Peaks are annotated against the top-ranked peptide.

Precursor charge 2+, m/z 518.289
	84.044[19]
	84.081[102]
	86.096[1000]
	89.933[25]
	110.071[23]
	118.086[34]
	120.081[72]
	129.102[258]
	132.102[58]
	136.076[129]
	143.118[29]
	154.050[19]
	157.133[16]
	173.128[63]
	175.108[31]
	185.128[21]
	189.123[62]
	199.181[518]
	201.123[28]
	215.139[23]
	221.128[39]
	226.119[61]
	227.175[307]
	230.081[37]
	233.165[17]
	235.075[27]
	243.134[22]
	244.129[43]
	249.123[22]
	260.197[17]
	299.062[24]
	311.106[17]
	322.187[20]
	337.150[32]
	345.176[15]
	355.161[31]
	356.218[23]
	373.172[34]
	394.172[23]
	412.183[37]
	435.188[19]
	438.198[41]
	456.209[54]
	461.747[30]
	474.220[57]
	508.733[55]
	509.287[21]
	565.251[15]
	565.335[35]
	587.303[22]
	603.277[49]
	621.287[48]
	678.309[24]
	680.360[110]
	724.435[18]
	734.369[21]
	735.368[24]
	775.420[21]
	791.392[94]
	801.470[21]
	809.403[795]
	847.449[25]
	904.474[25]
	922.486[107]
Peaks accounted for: 84.044 -> immonium E-H2O, 84.081 -> immonium K-NH3, 86.096 -> immonium L/I, 120.081 -> immonium F, 132.102 -> y1, 189.123 -> y2, 199.181 -> a2, 215.139 -> int. IE-CO, 221.128 -> int. TF-CO, 227.175 -> b2, 243.134 -> int. IE, 244.129 -> int. DK, 249.123 -> int. TF, 345.176 -> int. DKT, 355.161 -> int. EDK-H2O, 356.218 -> b3, 373.172 -> int. EDK, 461.747 -> y8++, 474.220 -> int. EDKT, 509.287 -> precursor-H2O++, 565.335 -> y5, 680.360 -> y6, 791.392 -> y7-H2O, 809.403 -> y7, 847.449 -> b7, 904.474 -> b8, 922.486 -> y8
Leading candidate: IIEDKTFGL - very high, 99%
Calculated mass: 1034.5648 Da
Matched intensity: 72%
Cleavages seen: 6 of 8
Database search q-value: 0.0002
Source protein: Zinc finger CCCH domain-containing protein 15 (ZC3H15, Q8WU90)
Protein positions: 23-31
Protein's organism: Homo sapiens
Neutral mass: 1034.563 Da

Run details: organism=Homo sapiens. The study characterises the HLA class I immunopeptidome of an Ewing sarcoma cell line expressing HLA-A*02:01 to find presented epitopes of the tumour-associated antigen LOXHD1. Cells were analysed before and after interferon gamma exposure, and the eluted peptides were fractionated into pools before LC-MS. Sample conditions: run type: fraction series; strain: SK-N-MC expressing HLA-A*02:01; material: cells; health: Ewing sarcoma; treatment: interferon gamma; dose: 100 IU/mL; time: 24 h; extract: HLA class I peptides (bb7.2 immunoprecipitation); fraction: 2. Digestion protocol: none (no protease). MS instrument: Orbitrap Fusion | fragmentation: HCD.